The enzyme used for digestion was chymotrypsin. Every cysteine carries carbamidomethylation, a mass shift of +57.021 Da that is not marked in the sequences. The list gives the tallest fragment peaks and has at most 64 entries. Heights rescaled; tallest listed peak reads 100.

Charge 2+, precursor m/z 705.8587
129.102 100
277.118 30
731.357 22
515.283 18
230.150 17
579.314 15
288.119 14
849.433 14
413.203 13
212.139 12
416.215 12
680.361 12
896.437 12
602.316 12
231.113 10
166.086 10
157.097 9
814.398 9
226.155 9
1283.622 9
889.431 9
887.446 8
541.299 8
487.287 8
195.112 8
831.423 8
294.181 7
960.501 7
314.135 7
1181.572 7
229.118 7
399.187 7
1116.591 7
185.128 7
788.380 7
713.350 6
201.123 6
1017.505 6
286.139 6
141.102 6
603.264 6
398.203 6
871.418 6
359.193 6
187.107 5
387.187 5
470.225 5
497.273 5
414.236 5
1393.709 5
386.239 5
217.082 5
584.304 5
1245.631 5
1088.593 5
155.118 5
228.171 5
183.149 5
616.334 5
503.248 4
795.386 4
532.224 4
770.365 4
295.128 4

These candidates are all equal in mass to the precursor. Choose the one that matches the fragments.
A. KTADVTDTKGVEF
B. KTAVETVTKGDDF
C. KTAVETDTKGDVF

Chosen: A (KTADVTDTKGVEF).

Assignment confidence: very high, 99%
Ions assigned: 166.086: y1, 212.139: b2-18, 230.150: b2, 277.118: y2-18, 286.139: ADV internal, 288.119: TAD internal, 295.128: y2, 386.239: TKGV internal, 387.187: TADV internal, 399.187: b4-17, 414.236: KGVE internal, 416.215: b4, 487.287: a5, 497.273: b5-18, 515.283: b5, 579.314: y5, 616.334: b6, 680.361: y6, 713.350: b7-18, 731.357: b7, 795.386: y7, 814.398: b8-18, 896.437: y8, 960.501: b9, 1088.593: a11, 1116.591: b11, 1181.572: y11, 1245.631: b12